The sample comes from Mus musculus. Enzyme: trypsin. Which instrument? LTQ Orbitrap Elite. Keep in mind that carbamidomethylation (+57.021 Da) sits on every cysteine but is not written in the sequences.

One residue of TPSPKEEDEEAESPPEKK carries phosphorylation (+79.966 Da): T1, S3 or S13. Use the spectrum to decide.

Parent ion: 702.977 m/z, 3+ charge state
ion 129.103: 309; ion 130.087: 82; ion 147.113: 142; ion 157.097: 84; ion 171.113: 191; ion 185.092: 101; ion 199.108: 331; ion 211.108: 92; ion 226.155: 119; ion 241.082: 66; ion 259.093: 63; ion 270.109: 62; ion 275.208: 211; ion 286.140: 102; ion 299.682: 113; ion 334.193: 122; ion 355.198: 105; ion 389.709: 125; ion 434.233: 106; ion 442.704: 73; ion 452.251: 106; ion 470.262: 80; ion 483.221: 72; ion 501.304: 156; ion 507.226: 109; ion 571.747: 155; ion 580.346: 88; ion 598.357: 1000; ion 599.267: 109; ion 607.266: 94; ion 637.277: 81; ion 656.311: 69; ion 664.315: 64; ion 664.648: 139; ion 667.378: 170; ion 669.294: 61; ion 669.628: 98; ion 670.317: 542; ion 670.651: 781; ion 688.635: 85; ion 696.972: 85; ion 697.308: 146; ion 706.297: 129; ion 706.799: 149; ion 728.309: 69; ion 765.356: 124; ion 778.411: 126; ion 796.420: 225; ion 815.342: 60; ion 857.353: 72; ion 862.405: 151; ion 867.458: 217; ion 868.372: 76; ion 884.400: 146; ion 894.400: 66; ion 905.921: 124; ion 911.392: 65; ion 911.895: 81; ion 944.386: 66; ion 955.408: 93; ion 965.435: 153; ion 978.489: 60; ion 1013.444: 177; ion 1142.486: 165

The modification is on S13: TPSPKEEDEEAES[Phospho]PPEKK. Agreement with b10²⁺ at 571.747, b9 at 1013.444 and b10 at 1142.486 is found for S13 but not for S3. With the modification on S13 there is a fit to b2 at 199.108, b9 at 1013.444 and b10 at 1142.486; with it on T1 there is not.

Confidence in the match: 99%
Labelled peaks:
598.357  y5
670.651  precursor-H3PO4³⁺+i
670.317  precursor-H3PO4³⁺
199.108  b2
129.103  y1-H2O
796.420  y7-H3PO4
867.458  y8-H3PO4
275.208  y2
171.113  a2
1013.444  b9
667.378  y6-H3PO4
1142.486  b10
501.304  y4
571.747  b10²⁺
965.435  y8
862.405  y15-H3PO4²⁺
706.799  b13-H3PO4²⁺+i
697.308  precursor-NH3³⁺
884.400  b8
147.113  y1
706.297  b13-H3PO4²⁺
905.921  y16-H3PO4²⁺
765.356  y6
334.193  y6-H3PO4²⁺
226.155  internal PK
299.682  y5²⁺
507.226  b9²⁺
599.267  internal PKEED
434.233  y8-H3PO4²⁺
452.251  internal PPEK
355.198  internal PKE
286.140  b3
185.092  internal PS
669.628  y17³⁺+i
607.266  b11²⁺
580.346  y5-H2O
696.972  precursor-H2O³⁺
157.097  internal PS-CO
130.087  y1-NH3
911.895  y15²⁺+i
442.704  b8²⁺
483.221  y8²⁺
728.309  internal PKEEDE
894.400  y7
241.082  internal EE-H2O
911.392  y15²⁺
259.093  internal EE
669.294  y17³⁺